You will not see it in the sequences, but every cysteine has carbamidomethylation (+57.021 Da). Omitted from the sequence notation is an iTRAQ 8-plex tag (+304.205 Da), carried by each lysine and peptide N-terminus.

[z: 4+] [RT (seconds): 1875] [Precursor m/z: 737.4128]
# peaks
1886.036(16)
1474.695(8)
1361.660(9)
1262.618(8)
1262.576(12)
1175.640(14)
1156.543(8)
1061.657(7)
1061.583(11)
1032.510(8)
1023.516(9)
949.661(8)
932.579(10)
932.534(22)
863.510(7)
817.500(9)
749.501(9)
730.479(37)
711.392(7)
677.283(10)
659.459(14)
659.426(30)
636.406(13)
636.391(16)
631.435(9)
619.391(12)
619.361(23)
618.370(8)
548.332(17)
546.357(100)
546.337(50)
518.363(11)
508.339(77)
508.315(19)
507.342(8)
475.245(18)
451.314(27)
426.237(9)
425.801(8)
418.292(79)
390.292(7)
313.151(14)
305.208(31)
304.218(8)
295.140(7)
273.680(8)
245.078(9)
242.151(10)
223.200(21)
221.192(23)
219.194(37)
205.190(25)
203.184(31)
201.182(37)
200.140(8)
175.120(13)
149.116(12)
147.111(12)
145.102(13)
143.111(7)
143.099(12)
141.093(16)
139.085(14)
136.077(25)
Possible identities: {"LQIASDENYKDPTNLQGK": "99%"}
Share of listed intensity explained: 47%
Bond coverage: 12 of 17
Protein match: Spectrin alpha, non-erythrocytic 1 (SPTAN1, A0ABI8AFI9)
Location: 64-81
Species: Felis catus
Neutral mass: 2945.622 Da
Annotation: 451.31 -> y1 | 508.34 -> y2 | 636.39 -> y3 | 863.51 -> y5 | 418.29 -> b1 | 546.36 -> b2 | 730.48 -> b4 | 817.50 -> b5 | 932.53 -> b6 | 1061.58 -> b7 | 1175.64 -> b8 | 1886.04 -> b11 | 619.36 -> y3-NH3 | 518.36 -> a2 | 631.44 -> a3 | 242.15 -> int(QI) | 245.08 -> int(DE) | 295.14 -> int(PTN-H2O) | 313.15 -> int(PTN) | 426.24 -> int(PTNL) | 548.33 -> int(KD) | 711.39 -> int(YKD) | 136.08 -> Y immonium

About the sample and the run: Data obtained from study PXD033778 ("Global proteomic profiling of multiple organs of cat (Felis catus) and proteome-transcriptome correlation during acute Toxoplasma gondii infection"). Material from Felis catus was analysed. The sample: time: 7 days post-infection. Peptides were generated by digestion with trypsin. Measured on TripleTOF 5600.